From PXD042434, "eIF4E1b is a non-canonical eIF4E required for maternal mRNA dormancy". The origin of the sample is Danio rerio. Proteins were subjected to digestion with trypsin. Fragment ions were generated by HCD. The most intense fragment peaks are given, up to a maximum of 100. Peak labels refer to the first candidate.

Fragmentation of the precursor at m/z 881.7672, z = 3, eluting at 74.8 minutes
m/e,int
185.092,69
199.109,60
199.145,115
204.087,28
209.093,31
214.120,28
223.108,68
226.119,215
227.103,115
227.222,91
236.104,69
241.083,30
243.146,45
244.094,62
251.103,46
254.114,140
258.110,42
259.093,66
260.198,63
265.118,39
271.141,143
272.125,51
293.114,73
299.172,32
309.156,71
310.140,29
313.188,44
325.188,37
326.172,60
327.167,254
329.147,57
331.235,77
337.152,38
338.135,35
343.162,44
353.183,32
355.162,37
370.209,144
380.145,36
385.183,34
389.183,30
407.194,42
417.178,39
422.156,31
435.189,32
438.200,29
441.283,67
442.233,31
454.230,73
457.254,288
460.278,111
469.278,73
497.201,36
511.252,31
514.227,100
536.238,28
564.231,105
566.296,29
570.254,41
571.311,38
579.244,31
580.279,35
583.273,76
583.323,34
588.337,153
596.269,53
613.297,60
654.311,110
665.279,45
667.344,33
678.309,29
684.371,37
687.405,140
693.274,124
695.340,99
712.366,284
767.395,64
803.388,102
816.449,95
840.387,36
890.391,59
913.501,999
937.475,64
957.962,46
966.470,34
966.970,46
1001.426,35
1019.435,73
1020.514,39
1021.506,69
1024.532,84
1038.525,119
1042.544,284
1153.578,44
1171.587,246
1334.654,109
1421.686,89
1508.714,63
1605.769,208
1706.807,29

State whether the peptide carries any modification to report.
Nope.

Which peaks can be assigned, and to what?
mz,ion
913.501,y8
457.254,y8^2
1042.544,y9
712.366,b7
327.167,int PQT
1171.587,y10
226.119,int PQ
1605.769,y14
588.337,y5
370.209,b4
271.141,int VNG
254.114,int PSS-H2O
687.405,y6
693.274,int PSSYEE
1038.525,b10
199.145,b2
227.103,int EP
460.278,y4
654.311,int PEVQEA
1334.654,y11
564.231,int PSSYE
803.388,y14^2
695.340,b7-NH3
816.449,y7
1421.686,y12
1024.532,y9-H2O
331.235,y3
583.273,int PEVQE
454.230,int PEVQ
293.114,int YE
469.278,b5
309.156,int PQT-H2O
1021.506,b10-NH3
185.092,int PS
223.108,int SY-CO
441.283,a5
259.093,int EE
937.475,b9
1508.714,y13
260.198,y2
244.094,int NE
199.109,int TP
326.172,int PEV
329.147,int QEA
272.125,int PSS
251.103,int SY
957.962,y17-NH3^2
966.970,y17^2 isotope
1153.578,y10-H2O
343.162,int VNE
313.188,b3
258.110,int QE
1020.514,b10-H2O
265.118,int YE-CO
571.311,y5-NH3
337.152,int EPQ-H2O
684.371,a7
355.162,int EPQ
380.145,int SYE
338.135,int SSY
385.183,int NGVN
966.470,y17^2
583.323,b6
435.189,int PSSY
353.183,b4-NH3
442.233,int QEAL
422.156,int YEE
511.252,int PQTPS
209.093,int EP-H2O
241.083,int EE-H2O
566.296,b6-NH3
1706.807,y15
214.120,int VN

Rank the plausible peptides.
VVNGVNEPQTPSSYEEPEVQEALK - 99%